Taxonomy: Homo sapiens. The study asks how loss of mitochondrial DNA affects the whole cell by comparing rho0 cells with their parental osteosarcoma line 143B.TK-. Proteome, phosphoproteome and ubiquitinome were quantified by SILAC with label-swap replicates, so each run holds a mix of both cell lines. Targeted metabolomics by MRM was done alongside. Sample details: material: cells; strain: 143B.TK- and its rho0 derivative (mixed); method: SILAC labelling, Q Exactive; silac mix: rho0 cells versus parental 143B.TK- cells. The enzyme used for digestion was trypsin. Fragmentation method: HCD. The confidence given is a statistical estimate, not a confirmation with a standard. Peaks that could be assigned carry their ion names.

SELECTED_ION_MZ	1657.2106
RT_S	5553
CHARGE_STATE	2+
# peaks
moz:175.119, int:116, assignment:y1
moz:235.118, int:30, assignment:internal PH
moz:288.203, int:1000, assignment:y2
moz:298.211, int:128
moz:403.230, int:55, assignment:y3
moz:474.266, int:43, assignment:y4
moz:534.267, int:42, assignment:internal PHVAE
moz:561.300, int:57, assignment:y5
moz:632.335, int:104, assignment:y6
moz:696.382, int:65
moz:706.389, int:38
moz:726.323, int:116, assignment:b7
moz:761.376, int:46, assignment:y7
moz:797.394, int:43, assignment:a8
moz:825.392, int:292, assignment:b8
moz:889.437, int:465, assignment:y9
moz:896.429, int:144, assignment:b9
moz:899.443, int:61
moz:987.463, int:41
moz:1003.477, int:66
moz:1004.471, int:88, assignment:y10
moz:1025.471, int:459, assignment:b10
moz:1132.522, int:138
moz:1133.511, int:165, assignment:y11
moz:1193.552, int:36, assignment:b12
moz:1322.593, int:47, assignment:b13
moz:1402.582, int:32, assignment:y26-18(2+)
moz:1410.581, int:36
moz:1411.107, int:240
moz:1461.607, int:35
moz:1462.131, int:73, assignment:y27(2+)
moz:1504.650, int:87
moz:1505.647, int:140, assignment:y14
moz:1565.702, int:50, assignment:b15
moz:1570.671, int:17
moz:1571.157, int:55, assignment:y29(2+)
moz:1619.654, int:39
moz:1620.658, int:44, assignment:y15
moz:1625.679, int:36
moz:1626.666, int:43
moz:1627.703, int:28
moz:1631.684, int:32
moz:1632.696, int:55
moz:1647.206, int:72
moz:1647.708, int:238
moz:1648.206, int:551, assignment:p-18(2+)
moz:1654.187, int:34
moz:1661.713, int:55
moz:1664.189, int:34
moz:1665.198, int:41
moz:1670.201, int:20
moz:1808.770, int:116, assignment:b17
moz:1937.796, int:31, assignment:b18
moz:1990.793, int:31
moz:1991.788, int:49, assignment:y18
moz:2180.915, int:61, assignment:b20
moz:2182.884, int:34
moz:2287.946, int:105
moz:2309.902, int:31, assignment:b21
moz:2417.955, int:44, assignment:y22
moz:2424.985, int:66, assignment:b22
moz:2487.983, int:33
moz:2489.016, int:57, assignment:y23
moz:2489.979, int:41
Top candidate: TAMSTPHVAEPAENEQDEQDEN(deam)GAEASADLR
Confidence: confident
Calculated mass: 3312.3961 Da | Precursor error: +3.2 ppm | Source protein: Moesin (MSN, P26038) | Residues: 465-495 | Protein's organism: Homo sapiens